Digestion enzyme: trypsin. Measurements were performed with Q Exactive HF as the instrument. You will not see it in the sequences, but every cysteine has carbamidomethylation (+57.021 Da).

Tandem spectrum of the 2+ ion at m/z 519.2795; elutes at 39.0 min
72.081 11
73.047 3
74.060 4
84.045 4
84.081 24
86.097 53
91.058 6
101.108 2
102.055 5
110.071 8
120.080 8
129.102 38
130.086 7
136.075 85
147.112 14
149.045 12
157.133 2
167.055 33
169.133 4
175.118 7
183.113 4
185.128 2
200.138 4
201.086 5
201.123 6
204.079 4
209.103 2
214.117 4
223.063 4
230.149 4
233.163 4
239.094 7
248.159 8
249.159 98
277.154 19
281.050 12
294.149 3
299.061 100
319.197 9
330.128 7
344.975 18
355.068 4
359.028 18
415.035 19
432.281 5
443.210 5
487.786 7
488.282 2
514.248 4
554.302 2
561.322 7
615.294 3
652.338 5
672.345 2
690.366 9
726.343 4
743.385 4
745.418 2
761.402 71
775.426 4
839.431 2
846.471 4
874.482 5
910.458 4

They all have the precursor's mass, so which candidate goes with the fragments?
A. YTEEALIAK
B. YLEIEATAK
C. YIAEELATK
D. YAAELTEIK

Choice C (YIAEELATK). Matched b and y ions stand at 2 for A, 5 for B, 9 for C and 2 for D.

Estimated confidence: 0.99
Peak annotations: 74.06 (immonium T); 84.05 (immonium E-H2O); 84.08 (immonium K-NH3); 86.10 (immonium L/I); 101.11 (immonium K); 102.06 (immonium E); 129.10 (y1-H2O); 130.09 (y1-NH3); 136.08 (immonium Y); 147.11 (y1); 157.13 (int. IA-CO); 185.13 (int. IA); 201.09 (int. AE); 230.15 (y2-H2O); 248.16 (y2); 249.16 (a2); 277.15 (b2); 319.20 (y3); 330.13 (int. AEE); 432.28 (y4); 443.21 (int. IAEE); 561.32 (y5); 690.37 (y6); 743.39 (y7-H2O); 761.40 (y7); 874.48 (y8)